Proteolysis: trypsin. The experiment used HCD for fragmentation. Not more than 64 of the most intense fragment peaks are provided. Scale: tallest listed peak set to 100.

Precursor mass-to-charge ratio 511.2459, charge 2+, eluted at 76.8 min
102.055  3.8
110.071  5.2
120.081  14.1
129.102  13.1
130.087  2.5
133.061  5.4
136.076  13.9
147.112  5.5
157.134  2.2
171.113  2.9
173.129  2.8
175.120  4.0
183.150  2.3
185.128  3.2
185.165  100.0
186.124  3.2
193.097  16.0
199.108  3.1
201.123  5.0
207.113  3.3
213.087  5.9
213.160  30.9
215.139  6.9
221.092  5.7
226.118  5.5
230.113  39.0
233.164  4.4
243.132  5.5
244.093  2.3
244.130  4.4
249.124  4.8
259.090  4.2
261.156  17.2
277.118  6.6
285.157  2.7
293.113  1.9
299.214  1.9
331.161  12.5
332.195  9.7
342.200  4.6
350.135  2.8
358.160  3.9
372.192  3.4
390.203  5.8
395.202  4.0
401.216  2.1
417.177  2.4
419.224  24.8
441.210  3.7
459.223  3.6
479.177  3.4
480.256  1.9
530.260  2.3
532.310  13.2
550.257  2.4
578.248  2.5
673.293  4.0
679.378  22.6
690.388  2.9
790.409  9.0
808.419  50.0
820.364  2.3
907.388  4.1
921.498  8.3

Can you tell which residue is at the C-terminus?
N, asparagine.

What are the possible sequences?
1. GYEEVITPN, confident

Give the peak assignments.
| m/z | ion |
|---|---|
| 102.055 | E immonium |
| 133.061 | y1 |
| 136.076 | Y immonium |
| 193.097 | a2 |
| 213.087 | y2-NH3 |
| 221.092 | b2 |
| 230.113 | y2 |
| 331.161 | y3 |
| 350.135 | b3 |
| 479.177 | b4 |
| 578.248 | b5 |

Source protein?
Threonine--tRNA ligase, cytoplasmic (THS1, A0A1D8PMV9, Candida albicans), residues 347 to 355.

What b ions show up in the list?
b2, b3, b4 and b5.